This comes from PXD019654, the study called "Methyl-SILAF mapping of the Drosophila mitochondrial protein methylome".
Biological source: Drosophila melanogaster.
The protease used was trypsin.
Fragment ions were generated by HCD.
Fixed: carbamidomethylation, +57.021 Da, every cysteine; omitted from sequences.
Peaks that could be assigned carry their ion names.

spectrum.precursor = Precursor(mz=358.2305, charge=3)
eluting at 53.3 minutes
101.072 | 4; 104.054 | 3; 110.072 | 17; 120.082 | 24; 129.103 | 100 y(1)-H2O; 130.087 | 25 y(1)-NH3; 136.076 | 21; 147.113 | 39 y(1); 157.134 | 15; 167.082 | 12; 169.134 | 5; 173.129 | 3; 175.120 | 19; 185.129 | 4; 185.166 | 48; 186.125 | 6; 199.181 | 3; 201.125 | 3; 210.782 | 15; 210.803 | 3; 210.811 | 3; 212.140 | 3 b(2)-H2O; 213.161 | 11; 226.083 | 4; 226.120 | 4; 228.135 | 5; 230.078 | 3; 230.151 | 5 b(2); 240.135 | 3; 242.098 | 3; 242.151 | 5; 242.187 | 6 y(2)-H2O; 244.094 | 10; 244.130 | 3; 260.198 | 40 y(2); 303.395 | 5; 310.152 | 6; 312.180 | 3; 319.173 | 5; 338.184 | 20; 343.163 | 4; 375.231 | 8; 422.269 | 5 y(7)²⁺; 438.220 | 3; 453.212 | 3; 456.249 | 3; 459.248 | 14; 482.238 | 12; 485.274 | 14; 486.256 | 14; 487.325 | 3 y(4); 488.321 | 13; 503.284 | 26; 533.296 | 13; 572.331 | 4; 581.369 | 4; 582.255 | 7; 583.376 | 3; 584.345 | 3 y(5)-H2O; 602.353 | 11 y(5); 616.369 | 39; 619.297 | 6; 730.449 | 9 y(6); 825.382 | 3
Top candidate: TKLKDNLIK
How sure: 99%
Could also be: none close
Modified residues: none
Intensity explained: 34%
Bonds covered: 6 of 8
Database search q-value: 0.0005
Observed mass: 1071.670 Da